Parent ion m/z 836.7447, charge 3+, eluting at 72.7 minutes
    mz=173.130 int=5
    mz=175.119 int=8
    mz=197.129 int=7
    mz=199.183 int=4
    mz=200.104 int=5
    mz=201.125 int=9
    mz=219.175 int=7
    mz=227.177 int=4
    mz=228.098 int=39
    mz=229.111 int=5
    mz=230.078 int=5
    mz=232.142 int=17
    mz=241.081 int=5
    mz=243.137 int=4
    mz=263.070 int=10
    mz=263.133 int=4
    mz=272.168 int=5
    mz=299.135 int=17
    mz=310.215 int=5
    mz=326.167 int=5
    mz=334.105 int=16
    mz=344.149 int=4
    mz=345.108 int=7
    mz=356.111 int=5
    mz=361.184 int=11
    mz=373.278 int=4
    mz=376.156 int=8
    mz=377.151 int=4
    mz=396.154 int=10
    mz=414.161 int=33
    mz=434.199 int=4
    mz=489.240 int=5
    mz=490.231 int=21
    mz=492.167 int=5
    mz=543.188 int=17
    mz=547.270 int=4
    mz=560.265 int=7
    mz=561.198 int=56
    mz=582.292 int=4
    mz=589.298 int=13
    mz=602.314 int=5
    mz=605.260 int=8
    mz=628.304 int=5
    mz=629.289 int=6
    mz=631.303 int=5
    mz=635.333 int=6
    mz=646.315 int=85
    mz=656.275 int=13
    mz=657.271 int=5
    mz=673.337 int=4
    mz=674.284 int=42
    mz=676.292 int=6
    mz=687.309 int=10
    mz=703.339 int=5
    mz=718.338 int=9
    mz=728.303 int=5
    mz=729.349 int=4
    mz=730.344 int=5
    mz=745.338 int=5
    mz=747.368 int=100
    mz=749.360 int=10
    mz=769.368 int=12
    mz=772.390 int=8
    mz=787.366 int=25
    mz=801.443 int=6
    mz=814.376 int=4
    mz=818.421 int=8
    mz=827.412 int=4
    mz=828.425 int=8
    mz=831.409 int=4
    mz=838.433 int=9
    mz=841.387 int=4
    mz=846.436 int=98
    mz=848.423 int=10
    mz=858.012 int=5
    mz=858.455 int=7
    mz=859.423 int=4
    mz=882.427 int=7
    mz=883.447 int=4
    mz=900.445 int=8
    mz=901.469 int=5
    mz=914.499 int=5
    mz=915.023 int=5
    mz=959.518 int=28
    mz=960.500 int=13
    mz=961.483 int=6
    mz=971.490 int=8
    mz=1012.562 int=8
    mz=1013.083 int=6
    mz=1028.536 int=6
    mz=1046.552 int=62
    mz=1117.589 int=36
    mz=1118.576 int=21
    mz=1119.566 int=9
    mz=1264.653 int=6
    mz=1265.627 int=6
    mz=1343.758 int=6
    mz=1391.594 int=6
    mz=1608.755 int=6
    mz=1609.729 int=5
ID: [Formyl]-QAADM[Oxidation]ILLDDNFASIVTGVEEGR
Estimated confidence: highly likely
Mods: formylation on the N-terminus and oxidation on M5 | Mass error: +10.9 ppm | Explained intensity: 72% | Measured neutral mass: 2507.212 Da
Peak annotations:
internal SI-CO	173.130
y1	175.119
internal IL-CO	199.183
a2	200.104
internal SI	201.125
internal IL	227.177
b2	228.098
internal DN	230.078
y2	232.142
internal DM[Oxidation]	263.070
b3	299.135
internal ADM[Oxidation]	334.105
internal LDD	344.149
internal DDN	345.108
y3	361.184
internal DM[Oxidation]I	376.156
b4-H2O	396.154
b4	414.161
internal DM[Oxidation]IL	489.240
y4	490.231
b5-H2O	543.188
b5	561.198
y5	589.298
y6-H2O	628.304
y6-NH3	629.289
y6	646.315
b6-H2O	656.275
b6	674.284
y7-H2O	729.349
y7-NH3	730.344
y7	747.368
b7-H2O	769.368
b7	787.366
y8-H2O	828.425
y8	846.436
b8-H2O	882.427
b8	900.445
y9	959.518
y10-H2O	1028.536
y10	1046.552
y11	1117.589
y12	1264.653
b12	1391.594
y15	1608.755

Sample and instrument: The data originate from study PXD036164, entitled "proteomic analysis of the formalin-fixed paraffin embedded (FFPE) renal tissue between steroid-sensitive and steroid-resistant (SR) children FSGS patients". The sample material stems from Homo sapiens. Sample conditions: material: kidney biopsy, formalin-fixed paraffin-embedded; clinical group: focal segmental glomerulosclerosis (children). The protease used was trypsin. Mass spectrometer Q Exactive HF, fragmentation HCD.